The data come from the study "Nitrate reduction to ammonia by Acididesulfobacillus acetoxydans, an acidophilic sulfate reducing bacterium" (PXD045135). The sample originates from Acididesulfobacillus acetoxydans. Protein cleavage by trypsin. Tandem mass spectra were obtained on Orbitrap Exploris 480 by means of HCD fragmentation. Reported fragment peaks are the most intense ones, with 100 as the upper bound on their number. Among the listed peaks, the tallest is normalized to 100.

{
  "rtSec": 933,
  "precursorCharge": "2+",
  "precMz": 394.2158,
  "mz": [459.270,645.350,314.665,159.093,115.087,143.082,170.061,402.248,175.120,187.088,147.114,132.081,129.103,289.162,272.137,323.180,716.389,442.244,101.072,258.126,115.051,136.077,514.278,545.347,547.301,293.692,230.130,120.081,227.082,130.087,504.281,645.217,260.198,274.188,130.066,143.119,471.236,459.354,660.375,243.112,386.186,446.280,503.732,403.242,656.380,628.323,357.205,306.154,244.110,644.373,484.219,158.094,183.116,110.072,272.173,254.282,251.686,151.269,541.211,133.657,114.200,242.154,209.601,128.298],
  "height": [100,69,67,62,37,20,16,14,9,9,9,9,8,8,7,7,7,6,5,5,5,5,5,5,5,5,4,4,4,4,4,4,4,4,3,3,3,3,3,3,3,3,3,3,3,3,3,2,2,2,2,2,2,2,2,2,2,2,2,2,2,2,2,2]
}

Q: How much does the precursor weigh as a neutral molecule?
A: 786.417 Da, which is the difference m/z − 1.00728 multiplied by 2.

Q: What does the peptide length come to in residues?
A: 7 residues in total.

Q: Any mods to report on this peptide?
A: None.

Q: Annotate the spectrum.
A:
a2	115.087
b2	143.082
y1-NH3	158.094
imm(W)	159.093
y1	175.120
int AW-CO	230.130
int WG	244.110
int AW	258.126
y2-NH3	272.137
y2	289.162
y5-NH3²⁺	314.665
y5²⁺	323.180
b4	386.186
y3	402.248
y4-NH3	442.244
y4	459.270
int WGIN	471.236
y5-NH3	628.323
y5	645.350
y6	716.389

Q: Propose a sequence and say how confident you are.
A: AAWGINR, probability 99%

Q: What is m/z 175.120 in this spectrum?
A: m/z 175.120 = y1; the last residue (R), charge 1+.

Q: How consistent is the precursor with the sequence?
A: Theoretical m/z 394.2141; mass error +4.3 ppm.